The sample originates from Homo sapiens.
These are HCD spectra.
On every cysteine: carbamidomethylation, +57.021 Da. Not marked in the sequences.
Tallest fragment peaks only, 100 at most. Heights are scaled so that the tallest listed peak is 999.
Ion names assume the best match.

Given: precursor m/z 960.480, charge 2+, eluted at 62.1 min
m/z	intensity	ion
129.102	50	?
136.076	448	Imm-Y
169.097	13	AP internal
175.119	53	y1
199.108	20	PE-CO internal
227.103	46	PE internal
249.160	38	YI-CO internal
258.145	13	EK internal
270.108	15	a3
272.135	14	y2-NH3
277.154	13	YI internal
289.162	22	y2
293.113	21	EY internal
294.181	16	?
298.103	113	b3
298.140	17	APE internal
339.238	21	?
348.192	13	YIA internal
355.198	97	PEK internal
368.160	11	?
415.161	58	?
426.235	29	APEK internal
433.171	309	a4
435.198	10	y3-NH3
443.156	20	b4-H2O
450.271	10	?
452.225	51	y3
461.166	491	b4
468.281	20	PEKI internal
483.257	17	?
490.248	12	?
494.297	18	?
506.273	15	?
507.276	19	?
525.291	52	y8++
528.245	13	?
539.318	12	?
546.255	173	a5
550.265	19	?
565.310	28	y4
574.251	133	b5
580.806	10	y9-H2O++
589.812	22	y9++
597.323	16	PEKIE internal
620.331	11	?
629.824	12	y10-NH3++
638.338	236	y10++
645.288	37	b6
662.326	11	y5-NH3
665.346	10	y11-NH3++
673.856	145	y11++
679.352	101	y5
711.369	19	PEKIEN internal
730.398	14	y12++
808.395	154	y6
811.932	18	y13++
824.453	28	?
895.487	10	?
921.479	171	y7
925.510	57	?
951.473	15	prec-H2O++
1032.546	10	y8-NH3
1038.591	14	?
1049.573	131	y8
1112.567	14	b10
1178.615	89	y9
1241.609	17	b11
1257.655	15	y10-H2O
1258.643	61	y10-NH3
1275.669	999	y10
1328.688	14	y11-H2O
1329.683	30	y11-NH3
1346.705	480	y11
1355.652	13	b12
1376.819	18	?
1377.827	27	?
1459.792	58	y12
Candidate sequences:
#1 [-17.0265]-QGEYIAPEKIENIYNR	99%
Molecular formula: C86H130N22O28; Intensity explained: 92%; Taxon: Homo sapiens; Observed mass: 1918.945 Da; Order not fixed by the main ion series: Q1-E3